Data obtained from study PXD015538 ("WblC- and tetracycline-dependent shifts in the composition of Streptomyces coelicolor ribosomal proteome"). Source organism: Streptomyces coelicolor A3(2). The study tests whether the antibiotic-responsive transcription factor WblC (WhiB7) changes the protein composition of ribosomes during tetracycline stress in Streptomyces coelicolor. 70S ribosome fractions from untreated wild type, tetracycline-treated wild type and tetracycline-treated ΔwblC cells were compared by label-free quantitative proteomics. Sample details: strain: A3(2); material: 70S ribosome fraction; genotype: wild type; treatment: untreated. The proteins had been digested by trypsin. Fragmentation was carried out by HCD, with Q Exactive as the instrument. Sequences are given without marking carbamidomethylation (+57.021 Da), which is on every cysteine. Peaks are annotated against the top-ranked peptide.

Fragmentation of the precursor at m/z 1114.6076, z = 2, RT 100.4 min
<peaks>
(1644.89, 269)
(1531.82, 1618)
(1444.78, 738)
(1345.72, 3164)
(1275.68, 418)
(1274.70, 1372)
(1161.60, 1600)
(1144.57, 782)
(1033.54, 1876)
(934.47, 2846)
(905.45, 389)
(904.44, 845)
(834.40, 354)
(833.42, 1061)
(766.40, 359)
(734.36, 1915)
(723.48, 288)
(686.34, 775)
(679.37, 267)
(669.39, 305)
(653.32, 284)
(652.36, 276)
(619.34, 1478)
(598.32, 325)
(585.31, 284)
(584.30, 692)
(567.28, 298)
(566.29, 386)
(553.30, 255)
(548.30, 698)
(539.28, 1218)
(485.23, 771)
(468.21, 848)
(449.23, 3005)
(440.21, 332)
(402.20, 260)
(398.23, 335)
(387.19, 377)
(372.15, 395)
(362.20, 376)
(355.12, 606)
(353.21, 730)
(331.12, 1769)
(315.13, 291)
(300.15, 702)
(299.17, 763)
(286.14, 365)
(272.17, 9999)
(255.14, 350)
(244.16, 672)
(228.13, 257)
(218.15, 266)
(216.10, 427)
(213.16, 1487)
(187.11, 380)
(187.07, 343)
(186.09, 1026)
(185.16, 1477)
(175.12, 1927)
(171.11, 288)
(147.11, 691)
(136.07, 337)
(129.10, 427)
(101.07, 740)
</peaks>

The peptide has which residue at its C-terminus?
Residue: lysine (K).

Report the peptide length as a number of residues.
Residues: 23.

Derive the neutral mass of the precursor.
(m/z − 1.00728) × 2 = 2227.201 Da.

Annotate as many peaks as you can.
147.11	y1+ +K
218.15	y2+ +A
362.20	y4+ +GS
449.23	y5+ +S
548.30	y6+ +V
619.34	y7+ +A
734.36	y8+ +D
833.42	y9+ +V
934.47	y10+ +T
1033.54	y11+ +V
1161.60	y12+ +Q
1274.70	y13+ +L
1345.72	y14+ +A
1444.78	y15+ +V
1531.82	y16+ +S
1644.89	y17+ +I
213.16	b2+ +VL
398.23	b4+ +GQ
584.30	b6+ +GE
129.10	y1-H2O+
1144.57	y12-NH3+
566.29	b6-H2O+
567.28	b6-NH3+
679.37	b7-H2O+
766.40	b8-H2O+
185.16	a2+
171.11	internal LG
186.09	internal GQ
187.07	internal GE
187.11	internal SV
216.10	internal GSA
228.13	internal QV
286.14	internal VDA
299.17	internal LGQ
300.15	internal GEI
315.13	internal QGE
372.15	internal GQGE
101.07	imm(Q)

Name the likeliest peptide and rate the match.
VLGQGEISVALQVTVDAVSGSAK
Confidence: 99%

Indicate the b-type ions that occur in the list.
b2, b4 and b6.

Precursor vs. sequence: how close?
The error is -2.4 ppm relative to the theoretical m/z of 1114.6103.

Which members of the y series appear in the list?
y1, y2, y4, y5, y6, y7, y8, y9, y10, y11, y12, y13, y14, y15, y16 and y17.

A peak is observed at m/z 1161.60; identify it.
m/z 1161.60 is labelled y12+, which refers to the last 12 residues (QVTVDAVSGSAK), charge 1+.